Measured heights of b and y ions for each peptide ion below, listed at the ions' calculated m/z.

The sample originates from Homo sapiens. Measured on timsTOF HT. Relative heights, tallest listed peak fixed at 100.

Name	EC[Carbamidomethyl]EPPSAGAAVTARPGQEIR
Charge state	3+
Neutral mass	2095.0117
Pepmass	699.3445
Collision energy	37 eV
mass/charge;height;assignment
839.4552;100;y17++
699.3784;95;y6
599.3386;58;y11++
983.9918;46;y19++
563.8200;45;y10++
290.0805;44;b2
742.4024;40;y15++
1027.5643;28;y9
790.9288;27;y16++
288.2030;26;y2
663.3679;26;y13++
698.8864;26;y14++
771.2978;25;b7
903.9765;24;y18++
602.3256;20;y5
419.1231;15;b3

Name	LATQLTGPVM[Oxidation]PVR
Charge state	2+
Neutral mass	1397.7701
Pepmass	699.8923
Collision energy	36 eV
mass/charge;height;assignment
771.4182;100;y7
872.4659;47;y8
714.3967;33;y6
371.2401;27;y3
414.2347;23;b4
274.1874;17;y2
881.5091;16;b9
527.3188;16;b5
518.2755;15;y4
286.1761;12;b3
985.5499;10;y9
1214.6561;10;y11
685.3879;10;b7
628.3665;9;b6
782.4407;9;b8
1285.6932;9;y12
185.1284;9;b2
1028.5446;7;b10
617.3439;7;y5
1113.6085;6;y10
1224.6656;6;b12

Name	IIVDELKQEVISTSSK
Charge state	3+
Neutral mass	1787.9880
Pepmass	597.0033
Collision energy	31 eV
mass/charge;height;assignment
509.2566;100;y5
732.3831;96;y13++
781.9172;91;y14++
838.4593;81;y15++
674.8696;68;y12++
553.8062;56;y10++
321.1768;55;y3
610.3483;45;y11++
227.1754;45;b2
939.5510;42;b8
978.5102;41;y9
441.2708;39;b4
811.4924;37;b7
1106.6052;36;y10
570.3134;34;b5
422.2245;33;y4
850.4517;30;y8
534.8004;24;b9++
721.4091;18;y7
622.3406;13;y6

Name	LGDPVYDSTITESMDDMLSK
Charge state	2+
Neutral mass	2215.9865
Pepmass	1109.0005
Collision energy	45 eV
mass/charge;height;assignment
760.3512;100;b7
1269.5701;91;y11
645.3243;85;b6
478.2694;62;y4
593.2963;60;y5
1156.4861;54;y10
1055.4384;44;y9
1572.6768;40;y14
839.3638;38;y7
1061.5150;34;b10
482.2609;33;b5

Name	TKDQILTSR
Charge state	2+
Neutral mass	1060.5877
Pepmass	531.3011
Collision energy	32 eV
mass/charge;height;assignment
345.1768;100;b3
363.1987;59;y3
476.2827;50;y4
832.4523;50;y7
473.2354;41;b4
717.4254;40;y6
586.3195;39;b5
589.3668;32;y5
699.4036;28;b6